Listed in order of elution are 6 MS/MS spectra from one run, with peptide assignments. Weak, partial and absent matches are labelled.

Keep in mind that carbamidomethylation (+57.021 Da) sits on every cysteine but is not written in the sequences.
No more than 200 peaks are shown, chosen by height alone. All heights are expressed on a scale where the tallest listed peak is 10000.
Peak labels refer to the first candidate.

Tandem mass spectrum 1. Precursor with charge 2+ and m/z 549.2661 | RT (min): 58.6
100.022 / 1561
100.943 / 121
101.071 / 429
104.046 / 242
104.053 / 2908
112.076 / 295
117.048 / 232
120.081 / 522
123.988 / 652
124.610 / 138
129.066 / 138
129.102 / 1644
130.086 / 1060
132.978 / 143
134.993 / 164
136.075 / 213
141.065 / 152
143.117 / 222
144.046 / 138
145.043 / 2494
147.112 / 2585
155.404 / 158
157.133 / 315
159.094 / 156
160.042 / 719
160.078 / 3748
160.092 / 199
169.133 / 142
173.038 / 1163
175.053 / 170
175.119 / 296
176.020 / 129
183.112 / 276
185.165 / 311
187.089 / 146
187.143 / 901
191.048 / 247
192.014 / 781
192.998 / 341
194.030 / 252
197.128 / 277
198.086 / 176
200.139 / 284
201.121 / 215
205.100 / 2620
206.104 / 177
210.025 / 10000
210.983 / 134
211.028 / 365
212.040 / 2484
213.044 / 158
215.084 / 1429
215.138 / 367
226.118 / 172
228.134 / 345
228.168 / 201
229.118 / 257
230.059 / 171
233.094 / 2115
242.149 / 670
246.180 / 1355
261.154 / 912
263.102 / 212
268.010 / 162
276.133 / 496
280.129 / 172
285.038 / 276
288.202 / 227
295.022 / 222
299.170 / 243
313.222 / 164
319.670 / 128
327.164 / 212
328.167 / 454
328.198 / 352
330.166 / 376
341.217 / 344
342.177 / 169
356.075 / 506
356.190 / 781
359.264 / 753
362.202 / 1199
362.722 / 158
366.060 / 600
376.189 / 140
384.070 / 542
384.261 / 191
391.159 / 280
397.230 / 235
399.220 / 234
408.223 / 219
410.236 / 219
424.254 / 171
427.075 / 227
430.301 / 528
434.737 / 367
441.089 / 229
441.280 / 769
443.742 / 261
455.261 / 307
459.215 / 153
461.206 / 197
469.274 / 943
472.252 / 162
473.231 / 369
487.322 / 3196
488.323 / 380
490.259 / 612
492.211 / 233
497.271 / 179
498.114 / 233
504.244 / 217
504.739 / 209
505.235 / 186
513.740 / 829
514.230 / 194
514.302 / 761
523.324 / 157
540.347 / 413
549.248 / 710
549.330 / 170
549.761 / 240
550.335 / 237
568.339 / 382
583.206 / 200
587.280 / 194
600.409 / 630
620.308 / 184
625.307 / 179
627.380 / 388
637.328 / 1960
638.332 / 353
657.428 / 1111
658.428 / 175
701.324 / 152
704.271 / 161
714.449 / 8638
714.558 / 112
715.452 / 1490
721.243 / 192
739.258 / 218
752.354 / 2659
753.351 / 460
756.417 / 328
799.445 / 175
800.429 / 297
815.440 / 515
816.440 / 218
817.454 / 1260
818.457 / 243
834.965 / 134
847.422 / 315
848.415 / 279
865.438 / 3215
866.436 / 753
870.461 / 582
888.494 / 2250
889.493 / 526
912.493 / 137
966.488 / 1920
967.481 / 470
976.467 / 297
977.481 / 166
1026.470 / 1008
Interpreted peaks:
| m/z | ion |
|---|---|
| 147.112 | y1 |
| 261.154 | y2 |
| 362.202 | y3 |
| 490.259 | y4 |
| 637.328 | y5 |
| 752.354 | y6 |
| 865.438 | y7 |
| 966.488 | y8 |
| 233.094 | b2 |
| 461.206 | b4 |
| 129.102 | y1-H2O |
| 130.086 | y1-NH3 |
| 472.252 | y4-H2O |
| 473.231 | y4-NH3 |
| 847.422 | y7-H2O |
| 848.415 | y7-NH3 |
| 215.084 | b2-H2O |
| 328.167 | b3-H2O |
| 205.100 | a2 |
| 330.166 | internal TLD |
| 391.159 | internal DFQ |
| 504.244 | internal LDFQ |
| 101.071 | imm. Q |
| 104.053 | imm. M |
| 120.081 | imm. F |
| 206.104 | a2 13C |
| 638.332 | y5 13C |
| 753.351 | y6 13C |
| 866.436 | y7 13C |
Match: MTLDFQTNK
Chance of being right: 0.99
Next best: -
Modified residues: none; Error: -4.2 ppm; Bond coverage: 8 of 8; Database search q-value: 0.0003; Observed mass: 1096.518 Da; Order taken from the database: none

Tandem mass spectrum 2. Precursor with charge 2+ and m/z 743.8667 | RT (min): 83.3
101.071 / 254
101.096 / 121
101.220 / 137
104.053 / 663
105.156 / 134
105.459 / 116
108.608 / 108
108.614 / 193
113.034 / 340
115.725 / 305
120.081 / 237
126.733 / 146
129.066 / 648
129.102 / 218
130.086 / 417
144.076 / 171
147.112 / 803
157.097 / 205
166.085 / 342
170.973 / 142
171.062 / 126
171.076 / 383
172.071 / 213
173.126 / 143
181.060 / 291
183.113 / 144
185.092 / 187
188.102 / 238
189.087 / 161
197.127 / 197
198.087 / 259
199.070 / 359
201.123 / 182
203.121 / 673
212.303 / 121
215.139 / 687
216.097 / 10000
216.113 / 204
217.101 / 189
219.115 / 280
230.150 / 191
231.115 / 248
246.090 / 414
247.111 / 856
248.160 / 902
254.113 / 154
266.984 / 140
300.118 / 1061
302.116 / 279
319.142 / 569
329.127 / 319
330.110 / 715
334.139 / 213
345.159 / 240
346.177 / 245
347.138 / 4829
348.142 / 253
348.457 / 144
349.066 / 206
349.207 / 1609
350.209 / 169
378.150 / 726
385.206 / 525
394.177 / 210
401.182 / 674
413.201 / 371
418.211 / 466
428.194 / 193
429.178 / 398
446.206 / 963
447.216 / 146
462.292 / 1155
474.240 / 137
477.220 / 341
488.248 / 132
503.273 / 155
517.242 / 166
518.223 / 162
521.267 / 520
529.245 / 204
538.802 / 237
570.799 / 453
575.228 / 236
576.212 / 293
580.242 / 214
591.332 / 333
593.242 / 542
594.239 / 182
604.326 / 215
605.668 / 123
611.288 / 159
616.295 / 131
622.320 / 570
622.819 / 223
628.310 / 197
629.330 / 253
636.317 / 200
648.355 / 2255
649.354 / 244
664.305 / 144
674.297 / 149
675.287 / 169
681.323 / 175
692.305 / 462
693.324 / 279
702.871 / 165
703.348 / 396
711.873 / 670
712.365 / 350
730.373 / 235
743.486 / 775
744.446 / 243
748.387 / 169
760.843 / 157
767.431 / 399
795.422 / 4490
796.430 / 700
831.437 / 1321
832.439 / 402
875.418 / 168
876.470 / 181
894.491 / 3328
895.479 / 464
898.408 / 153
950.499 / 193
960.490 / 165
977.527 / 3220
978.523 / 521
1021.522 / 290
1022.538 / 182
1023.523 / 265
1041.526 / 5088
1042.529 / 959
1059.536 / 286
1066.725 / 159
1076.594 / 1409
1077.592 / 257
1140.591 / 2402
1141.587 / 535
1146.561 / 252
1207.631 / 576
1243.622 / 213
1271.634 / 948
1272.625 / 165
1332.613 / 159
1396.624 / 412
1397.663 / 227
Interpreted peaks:
| m/z | ion |
|---|---|
| 147.112 | y1 |
| 248.160 | y2 |
| 349.207 | y3 |
| 462.292 | y4 |
| 591.332 | y5 |
| 648.355 | y6 |
| 795.422 | y7 |
| 894.491 | y8 |
| 1041.526 | y9 |
| 521.267 | y9^2 |
| 1140.591 | y10 |
| 570.799 | y10^2 |
| 1271.634 | y11 |
| 636.317 | y11^2 |
| 216.097 | b2 |
| 347.138 | b3 |
| 446.206 | b4 |
| 593.242 | b5 |
| 692.305 | b6 |
| 129.102 | y1-H2O |
| 130.086 | y1-NH3 |
| 230.150 | y2-H2O |
| 977.527 | y9-CH4SO |
| 1023.523 | y9-H2O |
| 1076.594 | y10-CH4SO |
| 538.802 | y10-CH4SO^2 |
| 1207.631 | y11-CH4SO |
| 604.326 | y11-CH4SO^2 |
| 198.087 | b2-H2O |
| 199.070 | b2-NH3 |
| 329.127 | b3-H2O |
| 330.110 | b3-NH3 |
| 428.194 | b4-H2O |
| 429.178 | b4-NH3 |
| 529.245 | b5-CH4SO |
| 575.228 | b5-H2O |
| 576.212 | b5-NH3 |
| 628.310 | b6-CH4SO |
| 674.297 | b6-H2O |
| 675.287 | b6-NH3 |
| 188.102 | a2 |
| 319.142 | a3 |
| 418.211 | a4 |
| 197.127 | internal IT-H2O |
| 203.121 | internal MV-CO |
| 215.139 | internal IT |
| 219.115 | internal VM(ox)-CO |
| 231.115 | internal MV |
| 246.090 | internal NM |
| 247.111 | internal VM(ox) |
| 334.139 | internal FGE |
| 345.159 | internal NMV |
| 346.177 | internal VM(ox)V |
| 378.150 | internal MVM(ox) |
| 394.177 | internal M(ox)VF |
| 477.220 | internal MVM(ox)V |
| 104.053 | imm. M |
| 120.081 | imm. F |
| 217.101 | b2 13C |
| 348.142 | b3 13C |
| 350.209 | y3 13C |
| 649.354 | y6 13C |
| 796.430 | y7 13C |
| 978.523 | y9-CH4SO 13C |
| 1042.529 | y9 13C |
| 1077.592 | y10-CH4SO 13C |
| 1141.587 | y10 13C |
Match: TNMVM(ox)VFGEITTK
Chance of being right: 0.99
Next best: -
Modified residues: oxidation on M5; Error: -1.3 ppm; Bond coverage: 11 of 12; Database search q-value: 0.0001; Observed mass: 1485.719 Da; Order taken from the database: T1-N2

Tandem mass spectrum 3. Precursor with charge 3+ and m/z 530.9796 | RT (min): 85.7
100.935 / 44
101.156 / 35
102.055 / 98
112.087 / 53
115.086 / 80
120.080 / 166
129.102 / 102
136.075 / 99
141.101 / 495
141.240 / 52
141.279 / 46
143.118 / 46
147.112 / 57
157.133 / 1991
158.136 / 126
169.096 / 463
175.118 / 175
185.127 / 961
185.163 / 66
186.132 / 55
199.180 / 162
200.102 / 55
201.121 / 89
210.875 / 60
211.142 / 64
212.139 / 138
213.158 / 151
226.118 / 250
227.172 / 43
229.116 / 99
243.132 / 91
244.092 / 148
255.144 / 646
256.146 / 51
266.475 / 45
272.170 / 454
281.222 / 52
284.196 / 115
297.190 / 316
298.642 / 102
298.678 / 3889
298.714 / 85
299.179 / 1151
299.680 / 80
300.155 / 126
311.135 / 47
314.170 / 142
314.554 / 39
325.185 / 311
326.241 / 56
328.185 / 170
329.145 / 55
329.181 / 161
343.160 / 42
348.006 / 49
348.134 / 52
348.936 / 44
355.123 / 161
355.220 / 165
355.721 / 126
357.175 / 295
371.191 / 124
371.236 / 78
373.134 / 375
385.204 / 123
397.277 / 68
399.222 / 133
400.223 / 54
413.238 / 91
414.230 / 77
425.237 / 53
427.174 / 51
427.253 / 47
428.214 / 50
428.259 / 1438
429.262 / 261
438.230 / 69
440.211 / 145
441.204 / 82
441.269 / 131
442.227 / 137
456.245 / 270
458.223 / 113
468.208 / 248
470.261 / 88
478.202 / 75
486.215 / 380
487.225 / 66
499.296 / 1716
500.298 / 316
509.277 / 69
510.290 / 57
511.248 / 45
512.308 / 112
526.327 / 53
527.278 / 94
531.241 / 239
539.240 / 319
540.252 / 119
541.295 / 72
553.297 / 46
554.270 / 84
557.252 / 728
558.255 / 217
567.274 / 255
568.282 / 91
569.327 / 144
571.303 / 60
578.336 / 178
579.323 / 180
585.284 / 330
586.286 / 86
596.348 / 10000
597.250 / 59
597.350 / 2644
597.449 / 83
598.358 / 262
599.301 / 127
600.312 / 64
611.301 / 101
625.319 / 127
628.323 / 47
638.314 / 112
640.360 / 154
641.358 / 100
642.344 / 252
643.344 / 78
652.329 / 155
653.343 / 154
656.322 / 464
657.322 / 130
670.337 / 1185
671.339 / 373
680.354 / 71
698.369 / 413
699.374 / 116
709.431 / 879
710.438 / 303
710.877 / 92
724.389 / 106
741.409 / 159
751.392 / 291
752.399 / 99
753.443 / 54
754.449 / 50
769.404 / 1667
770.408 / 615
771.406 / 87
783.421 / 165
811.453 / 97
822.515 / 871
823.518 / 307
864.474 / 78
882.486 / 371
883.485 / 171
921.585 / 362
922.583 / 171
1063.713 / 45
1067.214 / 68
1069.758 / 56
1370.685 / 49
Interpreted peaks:
| m/z | ion |
|---|---|
| 175.118 | y1 |
| 272.170 | y2 |
| 371.236 | y3 |
| 428.259 | y4 |
| 499.296 | y5 |
| 596.348 | y6 |
| 298.678 | y6^2 |
| 709.431 | y7 |
| 355.220 | y7^2 |
| 822.515 | y8 |
| 921.585 | y9 |
| 185.127 | b2 |
| 314.170 | b3 |
| 371.191 | b4 |
| 442.227 | b5 |
| 557.252 | b6 |
| 670.337 | b7 |
| 769.404 | b8 |
| 882.486 | b9 |
| 255.144 | y2-NH3 |
| 579.323 | y6-NH3 |
| 539.240 | b6-H2O |
| 652.329 | b7-H2O |
| 751.392 | b8-H2O |
| 864.474 | b9-H2O |
| 157.133 | a2 |
| 414.230 | a5 |
| 642.344 | a7 |
| 741.409 | a8 |
| 141.101 | internal PA-CO |
| 169.096 | internal PA |
| 185.163 | internal IV-CO |
| 199.180 | internal II-CO |
| 201.121 | internal DI-CO |
| 211.142 | internal IP |
| 213.158 | internal IV |
| 226.118 | internal PAG |
| 227.172 | internal II |
| 229.116 | internal DI |
| 243.132 | internal LE |
| 244.092 | internal GAD |
| 300.155 | internal LEG |
| 325.185 | internal PAGV |
| 326.241 | internal IVI |
| 328.185 | internal DIV |
| 357.175 | internal GADI |
| 373.134 | internal EGAD |
| 399.222 | internal ADIV |
| 441.269 | internal DIVI |
| 102.055 | imm. E |
| 112.087 | imm. R-NH3 |
| 158.136 | a2 13C |
| 186.132 | b2 13C |
| 256.146 | y2-NH3 13C |
| 299.179 | y6^2 13C |
| 299.680 | y6^2 13C2 |
| 355.721 | y7^2 13C |
| 400.223 | internal ADIV 13C |
| 429.262 | y4 13C |
| 500.298 | y5 13C |
| 558.255 | b6 13C |
| 597.350 | y6 13C |
| 598.358 | y6 13C2 |
| 643.344 | a7 13C |
| 671.339 | b7 13C |
| 710.438 | y7 13C |
| 752.399 | b8-H2O 13C |
| 770.408 | b8 13C |
| 771.406 | b8 13C2 |
| 823.518 | y8 13C |
| 883.485 | b9 13C |
| 922.583 | y9 13C |
Match: ALEGADIVIIPAGVPR
Chance of being right: 0.50
Next best: ALEGADLVIIPAGVPR, probability 0.50
The I/L forms fit the peaks equally well.
Observed mass: 1589.917 Da

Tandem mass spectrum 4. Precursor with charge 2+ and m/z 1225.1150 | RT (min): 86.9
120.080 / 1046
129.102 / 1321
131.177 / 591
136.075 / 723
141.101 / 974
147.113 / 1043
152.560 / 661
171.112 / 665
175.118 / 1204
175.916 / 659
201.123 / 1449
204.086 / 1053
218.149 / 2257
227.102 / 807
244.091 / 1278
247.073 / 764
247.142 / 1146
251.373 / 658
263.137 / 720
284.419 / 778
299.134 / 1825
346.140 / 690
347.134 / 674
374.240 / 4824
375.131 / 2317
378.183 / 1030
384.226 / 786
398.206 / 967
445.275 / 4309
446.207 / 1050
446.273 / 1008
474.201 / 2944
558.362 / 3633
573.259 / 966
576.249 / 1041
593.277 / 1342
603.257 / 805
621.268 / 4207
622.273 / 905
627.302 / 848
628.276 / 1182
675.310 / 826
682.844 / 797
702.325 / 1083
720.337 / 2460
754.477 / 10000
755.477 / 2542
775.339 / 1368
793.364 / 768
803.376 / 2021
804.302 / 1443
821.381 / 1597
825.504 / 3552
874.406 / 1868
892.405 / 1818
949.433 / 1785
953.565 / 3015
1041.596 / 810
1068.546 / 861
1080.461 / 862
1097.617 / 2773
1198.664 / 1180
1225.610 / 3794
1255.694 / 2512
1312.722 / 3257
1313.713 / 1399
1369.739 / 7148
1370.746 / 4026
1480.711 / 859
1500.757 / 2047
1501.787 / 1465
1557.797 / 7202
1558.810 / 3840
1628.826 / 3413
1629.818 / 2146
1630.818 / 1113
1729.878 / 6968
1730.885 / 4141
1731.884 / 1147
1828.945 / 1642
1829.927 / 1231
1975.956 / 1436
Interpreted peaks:
| m/z | ion |
|---|---|
| 147.113 | y1 |
| 218.149 | y2 |
| 374.240 | y4 |
| 445.275 | y5 |
| 558.362 | y6 |
| 754.477 | y8 |
| 825.504 | y9 |
| 953.565 | y11 |
| 1097.617 | y13 |
| 1198.664 | y14 |
| 1255.694 | y15 |
| 1312.722 | y16 |
| 1369.739 | y17 |
| 1500.757 | y18 |
| 1557.797 | y19 |
| 1628.826 | y20 |
| 1729.878 | y21 |
| 1828.945 | y22 |
| 244.091 | b3 |
| 375.131 | b4 |
| 474.201 | b5 |
| 621.268 | b6 |
| 720.337 | b7 |
| 821.381 | b8 |
| 892.405 | b9 |
| 949.433 | b10 |
| 1080.461 | b11 |
| 129.102 | y1-H2O |
| 201.123 | y2-NH3 |
| 603.257 | b6-H2O |
| 702.325 | b7-H2O |
| 803.376 | b8-H2O |
| 874.406 | b9-H2O |
| 347.134 | a4 |
| 446.207 | a5 |
| 171.112 | internal VA |
| 247.073 | internal DM |
| 247.142 | internal VF |
| 346.140 | internal DMV |
| 378.183 | internal MVF |
| 120.080 | imm. F |
| 622.273 | b6 13C |
| 755.477 | y8 13C |
| 1370.746 | y17 13C |
| 1558.810 | y19 13C |
| 1629.818 | y20 13C |
| 1630.818 | y20 13C2 |
| 1730.885 | y21 13C |
| 1731.884 | y21 13C2 |
Match: GADMVFVTAGMGGGTGSGAAPVIAGVAK
Chance of being right: 0.99
Next best: -
Modified residues: none; Error: +0.5 ppm; Bond coverage: 21 of 27; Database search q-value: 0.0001; Observed mass: 2448.215 Da; Order taken from the database: G1-D3, G16-S17, G18-A19, P21-V22, G25-V26

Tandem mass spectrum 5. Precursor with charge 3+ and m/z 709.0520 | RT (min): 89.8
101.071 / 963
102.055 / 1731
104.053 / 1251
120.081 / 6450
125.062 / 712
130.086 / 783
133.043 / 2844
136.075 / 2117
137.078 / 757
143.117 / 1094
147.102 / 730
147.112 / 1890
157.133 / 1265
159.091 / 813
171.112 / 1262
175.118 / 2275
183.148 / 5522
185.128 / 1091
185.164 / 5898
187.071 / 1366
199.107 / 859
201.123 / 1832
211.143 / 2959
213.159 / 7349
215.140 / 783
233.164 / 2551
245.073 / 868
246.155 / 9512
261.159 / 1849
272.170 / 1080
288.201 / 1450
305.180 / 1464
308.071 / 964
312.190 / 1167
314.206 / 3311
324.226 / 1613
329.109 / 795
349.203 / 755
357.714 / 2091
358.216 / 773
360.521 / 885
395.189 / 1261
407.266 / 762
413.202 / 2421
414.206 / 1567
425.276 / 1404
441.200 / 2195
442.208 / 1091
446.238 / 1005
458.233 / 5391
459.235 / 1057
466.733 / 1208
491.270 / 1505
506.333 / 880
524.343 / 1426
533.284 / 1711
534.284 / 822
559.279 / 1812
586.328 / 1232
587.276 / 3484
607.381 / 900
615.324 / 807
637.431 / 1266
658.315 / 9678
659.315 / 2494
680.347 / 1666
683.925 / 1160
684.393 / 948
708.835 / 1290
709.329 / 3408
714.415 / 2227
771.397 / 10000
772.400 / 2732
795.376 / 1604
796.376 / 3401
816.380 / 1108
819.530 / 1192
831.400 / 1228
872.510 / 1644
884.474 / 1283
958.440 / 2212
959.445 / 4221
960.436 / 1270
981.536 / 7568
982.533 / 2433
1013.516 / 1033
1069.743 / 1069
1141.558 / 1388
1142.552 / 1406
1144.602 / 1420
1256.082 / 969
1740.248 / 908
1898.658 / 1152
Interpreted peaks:
| m/z | ion |
|---|---|
| 175.118 | y1 |
| 246.155 | y2 |
| 458.233 | y4 |
| 587.276 | y5 |
| 658.315 | y6 |
| 771.397 | y7 |
| 884.474 | y8 |
| 981.536 | y9 |
| 491.270 | y9^2 |
| 1141.558 | y10 |
| 213.159 | b2 |
| 314.206 | b3 |
| 524.343 | b5 |
| 637.431 | b6 |
| 1144.602 | b10 |
| 506.333 | b5-H2O |
| 819.530 | b8-H2O |
| 185.164 | a2 |
| 157.133 | internal LA-CO |
| 171.112 | internal TP-CO |
| 183.148 | internal PI-CO |
| 185.128 | internal LA |
| 187.071 | internal DA |
| 199.107 | internal TP |
| 201.123 | internal VT |
| 211.143 | internal PI |
| 215.140 | internal LT |
| 308.071 | internal M(ox)C |
| 312.190 | internal TPI |
| 324.226 | internal PIL |
| 425.276 | internal TPIL |
| 102.055 | imm. E |
| 104.053 | imm. M |
| 133.043 | imm. C(cam) |
| 459.235 | y4 13C |
| 659.315 | y6 13C |
| 772.400 | y7 13C |
| 982.533 | y9 13C |
| 1142.552 | y10 13C |
Match: LVTPILTVM(ox)CPILAEPDAR
Chance of being right: 0.99
Next best: -
Modified residues: oxidation on M9; Error: +0.9 ppm; Bond coverage: 13 of 18; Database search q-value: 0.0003; Observed mass: 2124.134 Da; Order taken from the database: L1-V2, P4-I5, T7-M9, P16-D17

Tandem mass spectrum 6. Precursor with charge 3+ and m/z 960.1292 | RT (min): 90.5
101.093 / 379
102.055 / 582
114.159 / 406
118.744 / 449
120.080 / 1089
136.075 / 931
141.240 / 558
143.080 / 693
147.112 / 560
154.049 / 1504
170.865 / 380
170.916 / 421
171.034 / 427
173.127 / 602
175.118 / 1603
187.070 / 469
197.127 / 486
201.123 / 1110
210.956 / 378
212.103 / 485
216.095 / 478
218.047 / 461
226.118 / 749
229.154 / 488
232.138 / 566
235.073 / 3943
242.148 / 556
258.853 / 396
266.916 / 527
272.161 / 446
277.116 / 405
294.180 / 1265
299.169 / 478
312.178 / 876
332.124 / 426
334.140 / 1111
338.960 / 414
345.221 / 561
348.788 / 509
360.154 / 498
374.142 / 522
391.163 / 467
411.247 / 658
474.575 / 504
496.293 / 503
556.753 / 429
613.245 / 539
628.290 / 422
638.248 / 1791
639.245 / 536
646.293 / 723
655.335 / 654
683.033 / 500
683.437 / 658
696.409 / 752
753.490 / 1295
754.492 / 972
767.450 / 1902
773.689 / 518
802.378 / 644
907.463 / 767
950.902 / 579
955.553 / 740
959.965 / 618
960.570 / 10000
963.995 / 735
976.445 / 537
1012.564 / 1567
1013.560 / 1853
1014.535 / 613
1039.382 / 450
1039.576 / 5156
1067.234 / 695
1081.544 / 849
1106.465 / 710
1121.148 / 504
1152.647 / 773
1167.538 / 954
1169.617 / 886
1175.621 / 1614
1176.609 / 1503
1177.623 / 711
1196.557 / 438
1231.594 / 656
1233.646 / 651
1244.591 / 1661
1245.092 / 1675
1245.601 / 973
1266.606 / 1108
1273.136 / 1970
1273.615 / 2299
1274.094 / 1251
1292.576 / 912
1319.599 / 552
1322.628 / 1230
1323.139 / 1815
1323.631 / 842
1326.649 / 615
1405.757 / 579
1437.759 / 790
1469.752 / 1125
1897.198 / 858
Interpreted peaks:
| m/z | ion |
|---|---|
| 175.118 | y1 |
| 312.178 | y2 |
| 411.247 | y3 |
| 696.409 | y6 |
| 767.450 | y7 |
| 1169.617 | y11 |
| 1469.752 | y15 |
| 907.463 | y18^2 |
| 963.995 | y19^2 |
| 1244.591 | y24^2 |
| 1273.136 | y25^2 |
| 1322.628 | y26^2 |
| 235.073 | b2 |
| 334.140 | b3 |
| 391.163 | b4 |
| 242.148 | internal VAA |
| 272.161 | internal ALS |
| 136.075 | imm. Y |
| 1245.092 | y24^2 13C |
| 1245.601 | y24^2 13C2 |
| 1323.139 | y26^2 13C |
| 1323.631 | y26^2 13C2 |
Match: SM(ox)VGPDDYAICALSGGVDSTVAATIVHR
Chance of being right: 0.90
Next best: -
Modified residues: oxidation on M2; Error: +0.7 ppm; Bond coverage: 12 of 27; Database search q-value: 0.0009; Observed mass: 2877.366 Da; Order taken from the database: S1-M2, P5-A9, C11-L13, S14-V17, D18-V21, A23-I25

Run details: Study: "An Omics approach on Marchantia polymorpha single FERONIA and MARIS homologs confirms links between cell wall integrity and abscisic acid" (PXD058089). Sample species: Marchantia polymorpha. Sample details: run type: fraction series; material: thallus with rhizoids; pooled conditions: Tak-1, Tak-2, Mpfer-1, Mpmri-1; extract: strong cation exchange fractionation; fraction: SCX fraction 6. Digestion of the proteins employed trypsin. Fragmentation: HCD; instrument: Q Exactive Plus.